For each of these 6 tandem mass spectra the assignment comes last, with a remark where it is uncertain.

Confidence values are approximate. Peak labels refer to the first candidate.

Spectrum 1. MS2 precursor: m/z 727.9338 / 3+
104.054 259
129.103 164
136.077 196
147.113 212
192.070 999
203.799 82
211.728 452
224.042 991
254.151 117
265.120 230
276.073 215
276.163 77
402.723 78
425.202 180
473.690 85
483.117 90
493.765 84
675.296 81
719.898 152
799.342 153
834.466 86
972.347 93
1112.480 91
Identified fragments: Imm-M 104.054; a2 265.120; y1 147.113; Imm-Y 136.077; y3 425.202; y1-18 129.103; y6 799.342; b8-18 972.347; y7(2+) 473.690
Best candidate: EYGQHMDEMDM[Oxidation]NEMYDK, probability 40%; alternatively EYGQHMDEM[Oxidation]DMNEMYDK, probability 35%; alternatively EYGQHM[Oxidation]DEMDMNEMYDK, probability 10%; alternatively EYGQHMDEMDMNEM[Oxidation]YDK, probability 5%

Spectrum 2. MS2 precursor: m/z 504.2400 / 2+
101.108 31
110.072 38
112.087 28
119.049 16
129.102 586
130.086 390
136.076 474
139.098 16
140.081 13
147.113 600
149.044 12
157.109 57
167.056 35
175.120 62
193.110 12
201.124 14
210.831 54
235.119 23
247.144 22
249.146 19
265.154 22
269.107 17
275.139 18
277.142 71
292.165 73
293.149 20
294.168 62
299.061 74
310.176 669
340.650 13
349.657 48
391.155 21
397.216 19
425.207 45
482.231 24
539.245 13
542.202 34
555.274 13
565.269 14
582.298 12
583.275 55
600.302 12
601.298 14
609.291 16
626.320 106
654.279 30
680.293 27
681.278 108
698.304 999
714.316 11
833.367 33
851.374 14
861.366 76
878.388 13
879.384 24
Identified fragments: b6 698.304; y2 310.176; y1 147.113; y1-18 129.102; Imm-Y 136.076; y1-17 130.086; b6-17 681.278; b7 861.366; y2-18 292.165; b2-17 277.142; b2 294.168; b5 583.275; b6(2+) 349.657; b3 425.207; Imm-H 110.072; y7-18 833.367; Imm-K 101.108; Imm-R-17 112.087; b6-18 680.293; b4 482.231; y2-17 293.149; a3 397.216; internal HM 269.107; y7 851.374; b5-18 565.269; b6-18(2+) 340.650; y6 714.316
Best candidate: RHMGTDYK, probability 99%

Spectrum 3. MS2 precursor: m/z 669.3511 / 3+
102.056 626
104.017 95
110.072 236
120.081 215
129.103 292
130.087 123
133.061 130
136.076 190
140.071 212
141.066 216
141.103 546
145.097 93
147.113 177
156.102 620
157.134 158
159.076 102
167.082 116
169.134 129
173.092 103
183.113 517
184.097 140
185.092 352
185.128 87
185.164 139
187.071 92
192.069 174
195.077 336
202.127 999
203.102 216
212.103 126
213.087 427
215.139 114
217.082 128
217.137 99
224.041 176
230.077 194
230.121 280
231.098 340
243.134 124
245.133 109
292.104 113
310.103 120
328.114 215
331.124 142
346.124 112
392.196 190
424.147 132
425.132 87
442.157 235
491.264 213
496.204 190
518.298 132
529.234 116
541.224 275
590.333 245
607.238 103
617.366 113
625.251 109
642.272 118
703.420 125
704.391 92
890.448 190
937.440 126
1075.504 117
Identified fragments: Imm-E 102.056; y1-18 129.103; y5 590.333; y4 491.264; Imm-Y 136.076; y3 392.196; y1 147.113; y6 703.420; y1-17 130.087
Best candidate: IREYAAGENAEVIVVC[+71.0371]AK, probability 90%

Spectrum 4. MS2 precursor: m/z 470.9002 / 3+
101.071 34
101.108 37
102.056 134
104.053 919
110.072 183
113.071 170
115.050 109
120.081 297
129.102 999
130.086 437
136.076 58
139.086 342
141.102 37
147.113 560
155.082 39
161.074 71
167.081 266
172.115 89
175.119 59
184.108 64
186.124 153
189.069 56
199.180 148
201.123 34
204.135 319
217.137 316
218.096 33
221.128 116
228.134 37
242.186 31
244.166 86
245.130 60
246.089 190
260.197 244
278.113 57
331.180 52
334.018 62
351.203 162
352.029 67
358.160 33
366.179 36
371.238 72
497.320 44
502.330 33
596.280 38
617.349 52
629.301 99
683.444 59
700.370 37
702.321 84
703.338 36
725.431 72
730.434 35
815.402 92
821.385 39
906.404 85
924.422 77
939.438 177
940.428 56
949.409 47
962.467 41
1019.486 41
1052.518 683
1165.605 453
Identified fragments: y1-18 129.102; Imm-M 104.053; y8 1052.518; y1 147.113; y9 1165.605; y1-17 130.086; y2 204.135; internal MI-28 217.137; Imm-F 120.081; b3 246.089; y7 939.438; y3 351.203; y2-18 186.124; Imm-E 102.056; b2 115.050; internal GM-28 161.074; internal MI 245.130; internal GM 189.069; Imm-K 101.108; a3 218.096
Best candidate: GGMILC[+71.0371]REEFGK, probability 90%

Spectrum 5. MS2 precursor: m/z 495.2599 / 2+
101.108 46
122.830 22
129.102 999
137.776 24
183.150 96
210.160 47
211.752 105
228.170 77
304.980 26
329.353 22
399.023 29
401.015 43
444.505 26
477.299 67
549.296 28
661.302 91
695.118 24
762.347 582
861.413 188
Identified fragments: y8 762.347; y9 861.413; y7 661.302; b2 228.170; b2-18 210.160; a1 101.108
Best candidate: KVTGSGNNGR, probability 90%

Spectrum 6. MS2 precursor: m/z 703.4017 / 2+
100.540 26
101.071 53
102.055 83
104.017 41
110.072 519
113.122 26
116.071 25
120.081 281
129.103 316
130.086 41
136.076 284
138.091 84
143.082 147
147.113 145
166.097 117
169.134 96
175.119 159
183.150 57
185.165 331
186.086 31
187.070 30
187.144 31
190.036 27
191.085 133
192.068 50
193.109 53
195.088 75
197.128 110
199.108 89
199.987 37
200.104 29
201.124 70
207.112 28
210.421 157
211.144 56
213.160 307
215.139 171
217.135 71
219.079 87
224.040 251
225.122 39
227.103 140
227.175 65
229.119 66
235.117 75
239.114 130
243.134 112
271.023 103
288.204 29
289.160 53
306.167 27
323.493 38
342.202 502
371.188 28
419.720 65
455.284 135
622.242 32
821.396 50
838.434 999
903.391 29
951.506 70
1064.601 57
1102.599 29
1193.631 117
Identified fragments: y7 838.434; Imm-H 110.072; b3 342.202; a2 185.165; b2 213.160; internal EL-28 215.139; y1 175.119; b4 455.284; y10 1193.631; internal EL 243.134; Imm-E 102.055; internal PH 235.117; internal VE-28 201.124; y8 951.506; internal VE 229.119; internal LL 227.175; y7(2+) 419.720; y9 1064.601; internal LP-28 183.150; internal LP 211.144; y7-17 821.396; internal EL-18 225.122; y2 288.204; y6(2+) 371.188
Best candidate: LVELLPHAMNLR, probability 99%

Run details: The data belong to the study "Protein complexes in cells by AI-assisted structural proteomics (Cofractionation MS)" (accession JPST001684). The sample is from Bacillus subtilis subsp. subtilis str. 168. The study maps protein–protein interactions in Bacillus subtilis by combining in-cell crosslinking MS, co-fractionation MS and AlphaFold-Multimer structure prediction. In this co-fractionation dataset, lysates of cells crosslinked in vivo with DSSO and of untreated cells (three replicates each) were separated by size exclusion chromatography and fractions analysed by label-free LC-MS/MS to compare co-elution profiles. Digested with trypsin. Data acquired on Q Exactive.